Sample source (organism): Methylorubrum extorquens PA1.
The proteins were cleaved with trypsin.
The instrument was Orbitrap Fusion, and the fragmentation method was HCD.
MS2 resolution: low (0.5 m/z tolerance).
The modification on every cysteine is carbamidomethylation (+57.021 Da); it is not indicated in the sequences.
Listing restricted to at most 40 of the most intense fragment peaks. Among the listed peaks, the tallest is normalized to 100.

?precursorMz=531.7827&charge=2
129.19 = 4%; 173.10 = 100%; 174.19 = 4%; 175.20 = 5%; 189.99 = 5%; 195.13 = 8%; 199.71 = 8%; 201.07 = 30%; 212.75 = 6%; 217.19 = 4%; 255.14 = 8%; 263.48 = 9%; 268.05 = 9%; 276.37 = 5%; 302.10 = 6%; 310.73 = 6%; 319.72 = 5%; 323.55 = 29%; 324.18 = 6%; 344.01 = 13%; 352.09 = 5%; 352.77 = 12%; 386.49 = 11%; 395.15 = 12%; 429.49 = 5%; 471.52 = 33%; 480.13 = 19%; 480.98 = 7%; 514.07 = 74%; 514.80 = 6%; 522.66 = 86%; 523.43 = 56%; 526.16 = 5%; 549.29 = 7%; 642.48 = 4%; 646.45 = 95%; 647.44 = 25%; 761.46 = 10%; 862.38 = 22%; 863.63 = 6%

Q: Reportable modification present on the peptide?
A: The answer is no.

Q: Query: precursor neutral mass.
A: Using (m/z − 1.00728) × 2, the mass is 1061.551 Da.

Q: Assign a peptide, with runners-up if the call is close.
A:
1. SITDPGAFVR [very high, 99%]

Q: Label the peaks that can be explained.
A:
175.20 → y1
549.29 → y5
646.45 → y6
323.55 → y6 2+
761.46 → y7
862.38 → y8
201.07 → b2
302.10 → b3
514.07 → b5
173.10 → a2
522.66 → parent-H2O 2+
647.44 → y6 isotope

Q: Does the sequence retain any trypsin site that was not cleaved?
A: Missed cleavages: none.

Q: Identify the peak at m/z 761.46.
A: Ion: y7. m/z: 761.46. Corresponds to the last 7 residues (DPGAFVR), charge 1+.